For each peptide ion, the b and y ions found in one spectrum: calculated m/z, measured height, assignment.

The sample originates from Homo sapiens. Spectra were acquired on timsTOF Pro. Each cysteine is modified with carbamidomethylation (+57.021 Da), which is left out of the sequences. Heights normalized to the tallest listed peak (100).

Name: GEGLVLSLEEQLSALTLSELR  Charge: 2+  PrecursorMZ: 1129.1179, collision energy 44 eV
504.2776 / 74 y4
569.3293 / 90 b6
718.4094 / 36 y6
898.4880 / 42 b9
902.5306 / 74 y8
1102.6466 / 100 y10
1230.7052 / 57 y11
1359.7478 / 51 y12

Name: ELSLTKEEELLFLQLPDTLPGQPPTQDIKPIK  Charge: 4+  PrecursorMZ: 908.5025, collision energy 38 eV
568.8373 / 75 y10²⁺
586.8059 / 31 b10²⁺
643.3479 / 48 b11²⁺
709.9037 / 37 y13²⁺
716.8821 / 75 b12²⁺
773.4242 / 50 b13²⁺
837.4534 / 31 b14²⁺
874.4831 / 66 y16²⁺
893.9955 / 27 b15²⁺
923.0095 / 100 y17²⁺
930.4778 / 4 b8
942.5619 / 26 y8
979.5515 / 35 y18²⁺
1043.5808 / 42 y19²⁺
1059.5204 / 42 b9
1136.6674 / 28 y10
1172.6045 / 35 b10
1173.6570 / 52 y21²⁺
1286.7411 / 8 y23²⁺
1418.8002 / 15 y13
1432.7570 / 12 b12

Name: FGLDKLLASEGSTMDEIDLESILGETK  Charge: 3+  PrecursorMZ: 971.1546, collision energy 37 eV
377.2031 / 61 y3
433.2082 / 50 b4
434.2245 / 66 y4
547.3086 / 32 y5
660.3457 / 47 b13²⁺
660.3926 / 54 y6
747.4247 / 61 y7
787.4713 / 47 b7
847.9008 / 100 b16²⁺
858.5084 / 15 b8
876.4673 / 39 y8
890.9297 / 41 y16²⁺
904.4427 / 46 b17²⁺
961.9562 / 47 b18²⁺
989.5513 / 66 y9
1018.4983 / 99 b19²⁺
1027.4778 / 31 y19²⁺
1074.5830 / 26 b10
1104.5782 / 34 y10
1131.6045 / 31 b11
1217.6624 / 21 y11
1240.1278 / 82 y23²⁺
1450.7246 / 35 b14
1461.7319 / 55 y13

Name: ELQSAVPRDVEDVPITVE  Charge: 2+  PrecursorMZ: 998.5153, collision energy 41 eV
348.1765 / 100 y3
529.2617 / 83 b5
558.3134 / 43 y5
628.3301 / 56 b6
657.3818 / 47 y6
881.4839 / 98 b8
1000.5197 / 69 y9
1224.6219 / 8 b11
1368.7006 / 46 y12
1438.7173 / 19 b13
1625.8381 / 9 y15

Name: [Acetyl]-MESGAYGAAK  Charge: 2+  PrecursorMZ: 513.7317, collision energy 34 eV
346.2085 / 100 y4
509.2718 / 27 y5
518.1915 / 13 b5
580.3090 / 40 y6
637.3304 / 37 y7
724.3624 / 25 y8
853.4050 / 45 y9

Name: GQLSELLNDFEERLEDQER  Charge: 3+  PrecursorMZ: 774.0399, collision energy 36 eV
299.1714 / 54 b3
304.1616 / 51 y2
432.2201 / 49 y3
602.2836 / 54 y9²⁺
628.3301 / 45 b6
675.8179 / 40 y10²⁺
741.4141 / 49 b7
790.3528 / 64 y12²⁺
846.8948 / 72 y13²⁺
903.4368 / 81 y14²⁺
967.9581 / 23 y15²⁺
1011.4742 / 100 y16²⁺
1068.0162 / 92 y17²⁺
1073.5004 / 11 b18²⁺
1074.5175 / 20 y8

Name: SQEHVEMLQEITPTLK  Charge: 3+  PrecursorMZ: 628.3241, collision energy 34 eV
458.2973 / 7 y4
482.1994 / 100 b4
559.3450 / 33 y5
581.2678 / 52 b5
672.4291 / 43 y6
710.3104 / 34 b6
801.4716 / 56 y7
841.3509 / 39 b7
868.9298 / 45 b15²⁺
929.5302 / 42 y8
1082.4935 / 39 b9
1211.5361 / 38 b10

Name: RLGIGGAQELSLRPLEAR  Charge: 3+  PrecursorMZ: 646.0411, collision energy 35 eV
440.2980 / 25 b4
497.3195 / 27 b5
527.8220 / 24 y9²⁺
554.3409 / 18 b6
585.3355 / 47 y5
625.3781 / 27 b7
741.4366 / 19 y6
748.9126 / 51 y14²⁺
753.4366 / 29 b8
833.9654 / 39 y16²⁺
845.9836 / 100 b16²⁺
882.4792 / 32 b9
890.5074 / 26 y17²⁺
995.5632 / 40 b10
1082.5953 / 17 b11

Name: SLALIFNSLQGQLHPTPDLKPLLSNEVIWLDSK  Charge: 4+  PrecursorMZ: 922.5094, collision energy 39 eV
234.1448 / 100 y2
272.1605 / 65 b3
349.1718 / 85 y3
385.2445 / 41 b4
498.3286 / 91 b5
645.3970 / 30 b6
759.4399 / 77 b7
761.4192 / 34 y6
761.9225 / 75 b14²⁺
984.0460 / 72 y17²⁺
1083.0963 / 72 y19²⁺
1192.6704 / 53 b22²⁺
1303.6892 / 65 y11

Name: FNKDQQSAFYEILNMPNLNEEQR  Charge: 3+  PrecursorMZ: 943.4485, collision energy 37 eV
253.1239 / 1 b4²⁺
262.1186 / 3 b2
303.1775 / 4 y2
338.1565 / 1 y5²⁺
381.1825 / 1 b6²⁺
390.2136 / 5 b3
394.6985 / 1 y6²⁺
424.6985 / 1 b7²⁺
432.2201 / 6 y3
451.7199 / 4 y7²⁺
460.2170 / 3 b8²⁺
500.2463 / 33 y8²⁺
505.2405 / 3 b4
533.7513 / 1 b9²⁺
561.2627 / 7 y4
565.7666 / 9 y9²⁺
615.2829 / 6 b10²⁺
622.7880 / 4 y10²⁺
633.2991 / 6 b5
675.3057 / 14 y5
679.3301 / 7 y11²⁺
679.8042 / 22 b11²⁺
735.8721 / 4 y12²⁺
736.3463 / 15 b12²⁺
761.3577 / 8 b6
788.3897 / 5 y6
792.8883 / 14 b13²⁺
800.3934 / 1 y13²⁺
848.3897 / 2 b7
849.9097 / 26 b14²⁺
881.9250 / 1 y14²⁺
902.4326 / 6 y7
915.4300 / 26 b15²⁺
919.4268 / 6 b8
955.4593 / 1 y15²⁺
963.9564 / 1 b16²⁺
990.9778 / 2 y16²⁺
999.4854 / 100 y8
1020.9778 / 2 b17²⁺
1034.4939 / 2 y17²⁺
1066.4952 / 8 b9
1077.5199 / 3 b18²⁺
1098.5232 / 1 y18²⁺
1130.5259 / 16 y9
1134.5414 / 1 b19²⁺
1162.5524 / 1 y19²⁺
1199.0626 / 1 b20²⁺
1229.5586 / 4 b10
1244.5688 / 17 y10
1263.5839 / 1 b21²⁺
1284.1134 / 3 y21²⁺
1327.6132 / 1 b22²⁺
1341.1349 / 1 y22²⁺
1357.6528 / 5 y11
1358.6012 / 5 b11
1470.7369 / 1 y12
1471.6852 / 3 b12
1584.7693 / 1 b13
1599.7795 / 1 y13
1698.8123 / 1 b14

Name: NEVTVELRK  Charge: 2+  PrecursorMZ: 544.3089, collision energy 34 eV
303.2139 / 23 y2
343.1612 / 38 b3
444.2089 / 23 b4
545.3406 / 23 y4
644.4090 / 26 y5
745.4567 / 32 y6
844.5251 / 100 y7
973.5677 / 41 y8

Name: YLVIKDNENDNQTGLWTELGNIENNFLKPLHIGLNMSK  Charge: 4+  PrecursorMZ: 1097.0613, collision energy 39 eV
489.3072 / 49 b4
619.3579 / 100 y11²⁺
723.8466 / 62 b12²⁺
774.3704 / 67 b13²⁺
846.4720 / 80 b7
984.5404 / 77 y17²⁺
1070.0726 / 53 y19²⁺
1124.0500 / 86 b19²⁺
1126.6146 / 45 y20²⁺
1152.5608 / 60 b20²⁺
1191.1360 / 46 y21²⁺
1209.5823 / 20 b21²⁺
1241.6598 / 15 y22²⁺
1470.2760 / 64 y26²⁺